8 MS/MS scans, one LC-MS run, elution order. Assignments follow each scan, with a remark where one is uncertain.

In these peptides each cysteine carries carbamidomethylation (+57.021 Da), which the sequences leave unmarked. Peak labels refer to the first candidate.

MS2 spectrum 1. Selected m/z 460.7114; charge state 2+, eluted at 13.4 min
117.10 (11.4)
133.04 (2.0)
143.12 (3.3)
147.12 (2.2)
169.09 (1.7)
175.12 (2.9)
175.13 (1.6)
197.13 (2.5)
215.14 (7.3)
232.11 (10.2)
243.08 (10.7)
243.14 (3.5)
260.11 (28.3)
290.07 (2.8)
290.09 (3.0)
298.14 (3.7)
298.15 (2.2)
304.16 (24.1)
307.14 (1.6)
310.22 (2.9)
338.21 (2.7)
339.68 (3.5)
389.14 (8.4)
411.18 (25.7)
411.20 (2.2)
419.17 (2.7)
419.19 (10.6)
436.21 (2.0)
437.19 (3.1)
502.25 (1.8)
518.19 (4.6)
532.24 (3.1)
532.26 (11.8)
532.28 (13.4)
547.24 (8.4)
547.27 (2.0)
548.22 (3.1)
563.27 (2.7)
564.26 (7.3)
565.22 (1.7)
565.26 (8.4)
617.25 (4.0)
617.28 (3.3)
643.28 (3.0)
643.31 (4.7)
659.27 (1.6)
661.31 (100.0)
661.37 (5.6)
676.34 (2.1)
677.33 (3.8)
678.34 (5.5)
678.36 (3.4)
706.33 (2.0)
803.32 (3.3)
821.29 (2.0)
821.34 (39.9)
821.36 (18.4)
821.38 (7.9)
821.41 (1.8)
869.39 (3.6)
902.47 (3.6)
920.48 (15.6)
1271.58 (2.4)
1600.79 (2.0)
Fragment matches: 175.12 [y1]; 304.16 [y2]; 419.19 [y3]; 532.28 [y4]; 661.31 [y5]; 821.34 [y6]; 411.18 [y6(2+)]; 260.11 [b2]; 389.14 [b3]; 643.31 [y5-H2O]; 803.32 [y6-H2O]; 232.11 [a2]; 518.19 [int CELD]; 133.04 [immonium C(cam)]
Suggested sequence: VCELDER - probable
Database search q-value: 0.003

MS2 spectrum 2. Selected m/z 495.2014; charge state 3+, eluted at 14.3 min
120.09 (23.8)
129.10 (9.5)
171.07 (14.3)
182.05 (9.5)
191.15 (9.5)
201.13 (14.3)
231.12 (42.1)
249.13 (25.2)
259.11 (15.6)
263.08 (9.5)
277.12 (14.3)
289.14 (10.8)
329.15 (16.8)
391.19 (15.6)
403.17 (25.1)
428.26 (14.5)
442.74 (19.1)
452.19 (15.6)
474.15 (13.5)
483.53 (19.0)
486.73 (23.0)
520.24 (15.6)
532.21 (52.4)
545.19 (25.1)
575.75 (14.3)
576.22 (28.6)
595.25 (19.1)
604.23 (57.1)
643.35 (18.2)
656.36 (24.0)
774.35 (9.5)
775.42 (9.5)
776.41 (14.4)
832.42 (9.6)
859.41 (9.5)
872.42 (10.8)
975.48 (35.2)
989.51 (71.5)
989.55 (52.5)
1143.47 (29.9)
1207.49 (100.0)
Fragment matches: 391.19 [y3]; 520.24 [y4]; 329.15 [y5(2+)]; 532.21 [y8(2+)]; 1207.49 [y10]; 277.12 [b2]; 595.25 [y10-H2O(2+)]; 259.11 [b2-H2O]; 249.13 [a2]
Suggested sequence: EFGSCVM[Oxidation]HESER - possible

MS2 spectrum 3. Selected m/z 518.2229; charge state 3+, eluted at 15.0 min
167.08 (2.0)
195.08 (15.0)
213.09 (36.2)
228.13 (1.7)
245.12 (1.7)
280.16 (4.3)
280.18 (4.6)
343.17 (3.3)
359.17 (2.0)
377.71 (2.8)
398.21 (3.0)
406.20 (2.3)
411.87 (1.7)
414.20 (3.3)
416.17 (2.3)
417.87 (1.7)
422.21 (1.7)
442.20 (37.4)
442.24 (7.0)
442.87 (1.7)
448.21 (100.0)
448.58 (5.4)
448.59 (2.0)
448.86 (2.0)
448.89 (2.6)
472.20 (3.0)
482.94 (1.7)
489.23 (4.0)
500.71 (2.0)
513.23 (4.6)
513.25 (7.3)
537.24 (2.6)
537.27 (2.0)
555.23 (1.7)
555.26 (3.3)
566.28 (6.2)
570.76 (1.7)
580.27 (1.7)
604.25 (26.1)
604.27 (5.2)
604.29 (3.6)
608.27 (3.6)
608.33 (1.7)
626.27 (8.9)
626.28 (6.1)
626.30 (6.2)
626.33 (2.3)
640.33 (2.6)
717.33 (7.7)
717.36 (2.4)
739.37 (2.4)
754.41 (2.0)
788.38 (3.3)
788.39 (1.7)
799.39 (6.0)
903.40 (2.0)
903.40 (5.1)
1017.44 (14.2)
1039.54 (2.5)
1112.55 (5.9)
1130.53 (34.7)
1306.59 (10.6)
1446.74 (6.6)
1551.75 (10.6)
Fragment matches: none
Suggested sequence: unassigned

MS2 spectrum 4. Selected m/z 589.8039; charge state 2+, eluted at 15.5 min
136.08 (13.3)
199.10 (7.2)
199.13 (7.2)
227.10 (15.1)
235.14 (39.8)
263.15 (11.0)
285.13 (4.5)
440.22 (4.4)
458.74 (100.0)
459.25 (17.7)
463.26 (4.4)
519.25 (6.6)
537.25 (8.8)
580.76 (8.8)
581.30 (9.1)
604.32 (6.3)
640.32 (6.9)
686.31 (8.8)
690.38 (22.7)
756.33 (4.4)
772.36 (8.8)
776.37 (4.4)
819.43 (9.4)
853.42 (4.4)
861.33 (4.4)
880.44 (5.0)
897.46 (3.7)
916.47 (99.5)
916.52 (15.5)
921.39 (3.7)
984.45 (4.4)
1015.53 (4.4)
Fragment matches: 463.26 [y4]; 690.38 [y6]; 819.43 [y7]; 916.47 [y8]; 458.74 [y8(2+)]; 1015.53 [y9]; 235.14 [a2]; 581.30 [prec-NH3(2+)]; 227.10 [int PE]; 136.08 [immonium Y]
Suggested sequence: YVPEVQTSQK - probable
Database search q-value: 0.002

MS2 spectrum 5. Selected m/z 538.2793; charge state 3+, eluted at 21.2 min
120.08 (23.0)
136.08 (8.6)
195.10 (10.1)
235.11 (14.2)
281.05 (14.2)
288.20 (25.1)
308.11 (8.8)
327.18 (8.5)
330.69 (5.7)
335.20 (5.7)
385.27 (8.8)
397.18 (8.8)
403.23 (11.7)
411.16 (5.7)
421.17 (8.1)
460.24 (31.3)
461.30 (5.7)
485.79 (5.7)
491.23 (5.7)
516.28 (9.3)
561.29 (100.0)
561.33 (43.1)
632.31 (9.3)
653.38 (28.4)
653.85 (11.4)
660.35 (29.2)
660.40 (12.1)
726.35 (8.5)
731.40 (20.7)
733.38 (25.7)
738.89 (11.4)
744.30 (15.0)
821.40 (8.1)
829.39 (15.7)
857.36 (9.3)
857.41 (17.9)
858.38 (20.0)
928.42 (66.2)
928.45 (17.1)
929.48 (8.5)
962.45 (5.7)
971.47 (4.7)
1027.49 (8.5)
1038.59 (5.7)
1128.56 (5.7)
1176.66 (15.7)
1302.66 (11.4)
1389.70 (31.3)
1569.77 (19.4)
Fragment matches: 460.24 [y4]; 561.29 [y5]; 330.69 [y6(2+)]; 733.38 [y13(2+)]; 120.08 [immonium F]
Suggested sequence: FGRSVFCVVTLDGR - possible

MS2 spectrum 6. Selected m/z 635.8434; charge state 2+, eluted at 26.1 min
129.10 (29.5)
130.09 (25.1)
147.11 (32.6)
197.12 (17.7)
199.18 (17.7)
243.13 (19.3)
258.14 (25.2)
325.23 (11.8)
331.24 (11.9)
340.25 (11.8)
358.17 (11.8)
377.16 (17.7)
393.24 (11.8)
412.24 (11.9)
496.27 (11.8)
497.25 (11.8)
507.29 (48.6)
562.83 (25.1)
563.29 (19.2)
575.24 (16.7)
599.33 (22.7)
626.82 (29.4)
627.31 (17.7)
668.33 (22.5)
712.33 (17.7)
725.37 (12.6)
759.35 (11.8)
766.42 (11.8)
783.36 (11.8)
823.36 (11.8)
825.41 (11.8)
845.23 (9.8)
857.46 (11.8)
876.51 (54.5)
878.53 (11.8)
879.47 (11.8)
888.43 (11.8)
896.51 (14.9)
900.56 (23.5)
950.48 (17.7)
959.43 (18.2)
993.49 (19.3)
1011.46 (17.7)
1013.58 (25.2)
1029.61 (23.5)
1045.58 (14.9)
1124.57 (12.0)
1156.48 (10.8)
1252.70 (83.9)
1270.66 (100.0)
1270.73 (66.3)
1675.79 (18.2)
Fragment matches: 147.11 [y1]; 331.24 [y3]; 876.51 [y8]; 1013.58 [y9]; 507.29 [y9(2+)]; 712.33 [b6]; 825.41 [b7]; 1011.46 [b9]; 1124.57 [b10]; 129.10 [y1-H2O]; 377.16 [b3-H2O]; 993.49 [b9-H2O]; 497.25 [b9-H2O(2+)]; 1270.66 [prec]
Suggested sequence: EQHGFLIDAIK - likely

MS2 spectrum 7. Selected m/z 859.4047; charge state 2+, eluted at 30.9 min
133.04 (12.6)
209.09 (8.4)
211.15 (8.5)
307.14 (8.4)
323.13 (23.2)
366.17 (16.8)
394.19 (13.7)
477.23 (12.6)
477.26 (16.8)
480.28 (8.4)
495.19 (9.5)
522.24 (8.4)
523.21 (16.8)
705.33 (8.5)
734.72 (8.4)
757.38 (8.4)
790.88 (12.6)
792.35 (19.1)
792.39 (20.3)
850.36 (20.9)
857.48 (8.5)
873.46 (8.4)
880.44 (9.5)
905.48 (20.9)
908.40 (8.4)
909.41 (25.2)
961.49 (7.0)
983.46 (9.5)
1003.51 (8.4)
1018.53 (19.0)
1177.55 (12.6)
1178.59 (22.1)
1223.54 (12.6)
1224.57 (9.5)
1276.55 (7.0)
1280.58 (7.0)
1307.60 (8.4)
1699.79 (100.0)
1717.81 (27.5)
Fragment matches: 307.14 [y2]; 1018.53 [y8]; 1307.60 [y10]; 209.09 [b2-NH3]; 323.13 [b3-NH3]; 523.21 [b5-NH3]; 909.41 [b8-NH3]; 1223.54 [b10-H2O]; 1280.58 [b11-H2O]
Suggested sequence: QPNAECLIWEGICK - probable
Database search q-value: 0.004

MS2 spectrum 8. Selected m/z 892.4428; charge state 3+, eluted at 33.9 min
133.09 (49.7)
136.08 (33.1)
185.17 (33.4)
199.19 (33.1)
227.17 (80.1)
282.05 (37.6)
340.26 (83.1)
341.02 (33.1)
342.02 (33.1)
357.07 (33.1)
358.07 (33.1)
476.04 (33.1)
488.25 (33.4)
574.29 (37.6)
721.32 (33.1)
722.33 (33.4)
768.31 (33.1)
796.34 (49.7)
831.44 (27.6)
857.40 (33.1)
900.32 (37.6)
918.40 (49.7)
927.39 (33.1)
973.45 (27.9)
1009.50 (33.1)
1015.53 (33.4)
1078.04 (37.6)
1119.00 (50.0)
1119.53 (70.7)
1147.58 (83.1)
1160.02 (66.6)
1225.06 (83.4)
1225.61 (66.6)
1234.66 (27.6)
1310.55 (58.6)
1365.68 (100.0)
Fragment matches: none
Suggested sequence: no confident match

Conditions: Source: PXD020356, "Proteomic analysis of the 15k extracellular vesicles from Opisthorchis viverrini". Organism(s): Opisthorchis viverrini. The study characterises the proteome of the larger extracellular vesicles (microvesicles pelleting at 15,000 g) released by the liver fluke Opisthorchis viverrini. Vesicles were split into surface-exposed peptides, luminal cargo and membrane-associated proteins, and each fraction was analysed by LC-MS/MS. The sample: material: extracellular vesicles pelleting at 15,000 g (microvesicles); extract: EV cargo (luminal) proteins. The proteins had been digested by trypsin. Tandem mass spectra were obtained on TripleTOF 6600.